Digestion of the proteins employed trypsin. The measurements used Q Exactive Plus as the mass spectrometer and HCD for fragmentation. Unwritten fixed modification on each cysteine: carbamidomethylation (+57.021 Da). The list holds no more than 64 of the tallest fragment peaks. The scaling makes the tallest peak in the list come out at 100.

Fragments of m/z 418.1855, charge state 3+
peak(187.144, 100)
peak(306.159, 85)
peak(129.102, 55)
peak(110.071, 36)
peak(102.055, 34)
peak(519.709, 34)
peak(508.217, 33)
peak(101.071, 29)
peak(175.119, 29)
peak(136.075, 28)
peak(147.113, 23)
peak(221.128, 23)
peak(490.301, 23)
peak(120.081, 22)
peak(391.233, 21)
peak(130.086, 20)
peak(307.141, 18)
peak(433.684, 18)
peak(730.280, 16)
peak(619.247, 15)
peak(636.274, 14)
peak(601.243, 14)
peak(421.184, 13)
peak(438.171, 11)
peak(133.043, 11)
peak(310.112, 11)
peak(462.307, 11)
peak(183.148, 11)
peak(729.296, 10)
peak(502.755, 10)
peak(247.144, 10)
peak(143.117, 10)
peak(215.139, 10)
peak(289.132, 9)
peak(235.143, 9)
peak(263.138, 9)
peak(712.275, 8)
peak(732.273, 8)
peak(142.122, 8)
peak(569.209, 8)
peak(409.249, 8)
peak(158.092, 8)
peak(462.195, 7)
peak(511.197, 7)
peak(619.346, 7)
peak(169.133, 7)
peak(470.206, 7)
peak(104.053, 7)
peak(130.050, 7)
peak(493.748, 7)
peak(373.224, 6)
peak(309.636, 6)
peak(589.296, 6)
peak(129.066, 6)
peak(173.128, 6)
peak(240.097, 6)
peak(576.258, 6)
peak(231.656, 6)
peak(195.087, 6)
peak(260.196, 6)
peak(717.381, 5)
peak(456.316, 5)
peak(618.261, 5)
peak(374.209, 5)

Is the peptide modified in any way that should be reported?
Nope.

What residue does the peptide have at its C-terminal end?
It is lysine (K).

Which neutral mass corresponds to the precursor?
1251.535 Da, where the mass equals 3 times (m/z − 1.00728).

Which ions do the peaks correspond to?
- y1 +K, 147.113
- y2 +C, 307.141
- y3 +Y, 470.206
- y4 +M, 601.243
- y5 +Q, 729.296
- y6^2+ +H, 433.684
- y7^2+ +G, 462.195
- y8^2+ +D, 519.709
- y9^2+ +I, 576.258
- b2 +TI, 215.139
- y1-18, 129.102
- y1-17, 130.086
- y2-18, 289.132
- y5-17, 712.275
- y8-17^2+, 511.197
- a2, 187.144
- internal DGH, 310.112
- internal DGHQ, 438.171
- imm Q, 101.071
- imm M, 104.053
- imm H, 110.071
- imm C(cam), 133.043
- imm Y, 136.075

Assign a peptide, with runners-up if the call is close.
TIDGHQMYCK
Match confidence: confident
Probably mixed in: KVYVEQSDMR, 3+, precursor 418.88. Ions: y1 175.119, y2 306.159, b3 391.233, y3 421.184, b4 490.301, y4 508.217, b5 619.346, y5 636.274